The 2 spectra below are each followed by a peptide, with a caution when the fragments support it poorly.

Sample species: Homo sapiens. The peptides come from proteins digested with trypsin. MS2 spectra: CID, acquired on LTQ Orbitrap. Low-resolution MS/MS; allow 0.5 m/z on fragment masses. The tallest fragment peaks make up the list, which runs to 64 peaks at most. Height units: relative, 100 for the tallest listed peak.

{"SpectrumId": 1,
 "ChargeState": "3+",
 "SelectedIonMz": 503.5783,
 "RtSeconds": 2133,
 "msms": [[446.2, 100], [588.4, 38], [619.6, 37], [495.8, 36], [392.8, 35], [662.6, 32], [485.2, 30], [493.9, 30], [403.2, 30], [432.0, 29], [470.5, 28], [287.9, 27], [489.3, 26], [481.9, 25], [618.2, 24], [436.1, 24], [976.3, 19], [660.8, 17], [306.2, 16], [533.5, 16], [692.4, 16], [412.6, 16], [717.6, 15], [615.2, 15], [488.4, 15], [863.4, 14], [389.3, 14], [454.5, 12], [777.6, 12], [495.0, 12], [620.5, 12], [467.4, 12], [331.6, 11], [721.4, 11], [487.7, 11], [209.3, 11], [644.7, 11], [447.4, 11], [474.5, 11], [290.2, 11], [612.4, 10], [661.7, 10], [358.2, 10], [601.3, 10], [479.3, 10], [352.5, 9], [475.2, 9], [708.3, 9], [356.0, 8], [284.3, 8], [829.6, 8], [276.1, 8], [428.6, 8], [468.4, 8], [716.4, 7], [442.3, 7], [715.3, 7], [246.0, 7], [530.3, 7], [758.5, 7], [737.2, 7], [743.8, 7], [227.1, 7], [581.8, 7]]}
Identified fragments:
* 287.9 = b6 2+ or y8 2+
* 403.2 = y5
* 442.3 = y6-H2O
* 446.2 = b5
* 447.4 = b5 13C
* 474.5 = y17 3+
* 716.4 = y10
* 721.4 = b7
* 863.4 = b9
Sequence: SGAMVKM[+15.9949]AAAGGGGGGGR isolated at M+1 [30%]; alternatively SGAM[+15.9949]VKMAAAGGGGGGGR isolated at M+1 [25%]
The site of the modification is ambiguous.

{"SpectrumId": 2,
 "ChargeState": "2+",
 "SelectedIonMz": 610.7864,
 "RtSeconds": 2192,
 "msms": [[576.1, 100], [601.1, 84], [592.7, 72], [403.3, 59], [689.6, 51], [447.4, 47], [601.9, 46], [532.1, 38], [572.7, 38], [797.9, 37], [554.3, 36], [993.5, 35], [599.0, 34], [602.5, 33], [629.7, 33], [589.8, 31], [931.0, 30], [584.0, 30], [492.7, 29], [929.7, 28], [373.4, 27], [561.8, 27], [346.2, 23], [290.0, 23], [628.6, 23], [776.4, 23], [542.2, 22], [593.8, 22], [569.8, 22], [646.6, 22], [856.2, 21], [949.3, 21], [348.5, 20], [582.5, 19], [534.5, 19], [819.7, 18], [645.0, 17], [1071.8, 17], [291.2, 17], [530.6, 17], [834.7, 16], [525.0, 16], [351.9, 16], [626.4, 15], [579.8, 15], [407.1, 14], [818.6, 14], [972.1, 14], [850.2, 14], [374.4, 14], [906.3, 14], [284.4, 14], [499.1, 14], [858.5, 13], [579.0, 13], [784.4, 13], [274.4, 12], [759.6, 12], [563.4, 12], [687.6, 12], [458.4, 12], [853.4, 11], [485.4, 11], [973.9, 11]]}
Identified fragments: no assignments
Sequence: unknown